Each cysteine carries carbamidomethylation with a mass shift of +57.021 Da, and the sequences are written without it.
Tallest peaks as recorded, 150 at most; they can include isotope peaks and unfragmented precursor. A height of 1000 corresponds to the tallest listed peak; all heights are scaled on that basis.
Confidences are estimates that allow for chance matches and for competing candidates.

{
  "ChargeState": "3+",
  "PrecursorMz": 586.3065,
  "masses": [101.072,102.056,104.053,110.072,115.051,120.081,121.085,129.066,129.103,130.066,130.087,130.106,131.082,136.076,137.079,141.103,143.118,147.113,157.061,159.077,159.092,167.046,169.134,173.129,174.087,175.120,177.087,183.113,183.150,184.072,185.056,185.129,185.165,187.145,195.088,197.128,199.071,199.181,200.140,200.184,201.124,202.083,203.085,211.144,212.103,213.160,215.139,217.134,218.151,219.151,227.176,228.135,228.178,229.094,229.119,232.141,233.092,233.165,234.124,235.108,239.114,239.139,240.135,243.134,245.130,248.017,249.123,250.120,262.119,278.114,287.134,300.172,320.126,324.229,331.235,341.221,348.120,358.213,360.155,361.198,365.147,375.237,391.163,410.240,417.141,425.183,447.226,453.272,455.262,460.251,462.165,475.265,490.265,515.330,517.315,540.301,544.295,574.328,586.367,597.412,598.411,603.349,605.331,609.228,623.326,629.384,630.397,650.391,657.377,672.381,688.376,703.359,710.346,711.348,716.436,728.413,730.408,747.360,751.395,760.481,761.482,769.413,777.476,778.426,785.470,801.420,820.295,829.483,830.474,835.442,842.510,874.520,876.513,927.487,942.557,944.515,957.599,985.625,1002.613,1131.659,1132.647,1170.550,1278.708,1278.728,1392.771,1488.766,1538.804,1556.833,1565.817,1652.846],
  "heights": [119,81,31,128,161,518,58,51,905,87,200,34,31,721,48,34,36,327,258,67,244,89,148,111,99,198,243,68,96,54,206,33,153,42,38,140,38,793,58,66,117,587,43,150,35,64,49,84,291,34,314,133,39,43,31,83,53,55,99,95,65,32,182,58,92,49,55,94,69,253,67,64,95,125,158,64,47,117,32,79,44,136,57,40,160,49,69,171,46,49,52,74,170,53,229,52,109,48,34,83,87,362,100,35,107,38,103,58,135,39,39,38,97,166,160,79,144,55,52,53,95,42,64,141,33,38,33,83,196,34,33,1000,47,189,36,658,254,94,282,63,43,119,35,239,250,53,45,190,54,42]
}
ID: SNYNFEKPFLWLAK
Confidence: very high
Modified residues: none
Formula: C86H121N19O21
Intensity explained: 42%
Cleavages seen: 13 of 13
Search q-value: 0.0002
Protein match: GTP-binding nuclear protein (Tb03.27F10.90, Q57WZ3)
Protein positions: 155-168
Observed mass: 1755.898 Da
Peak labels: 147.11 y1 +K, 218.15 y2 +A, 331.24 y3 +L, 517.32 y4 +W, 630.40 y5 +L, 777.48 y6 +F, 874.52 y7 +P, 1002.61 y8 +K, 1131.66 y9 +E, 1278.73 y10 +F, 1392.77 y11 +N, 778.43 y12++ +Y, 835.44 y13++ +N, 202.08 b2 +SN, 365.15 b3 +Y, 129.10 y1-H2O, 130.09 y1-NH3, 200.14 y2-H2O, 201.12 y2-NH3, 688.38 y11-NH3++, 1538.80 y12-NH3, 769.41 y12-H2O++, 1652.85 y13-NH3, 184.07 b2-H2O, 185.06 b2-NH3, 348.12 b3-NH3, 462.17 b4-NH3, 609.23 b5-NH3, 174.09 a2, 358.21 int PFL, 391.16 int NFE, 425.18 int YNF, 544.30 int PFLW, 657.38 int PFLWL, 728.41 int PFLWLA, 102.06 imm. E, 120.08 imm. F, 136.08 imm. Y, 159.09 imm. W, 121.09 imm. F iso1, 130.11 y1-H2O iso1, 137.08 imm. Y iso1, 203.09 b2 iso1

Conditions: The sample under study is from Trypanosoma brucei. Recorded for this sample: material: cells; time: bloodstream form. The peptides result from digestion with trypsin. Mass spectrometer used: Q Exactive. The software merged each recognised isotope cluster into one peak at charge 1.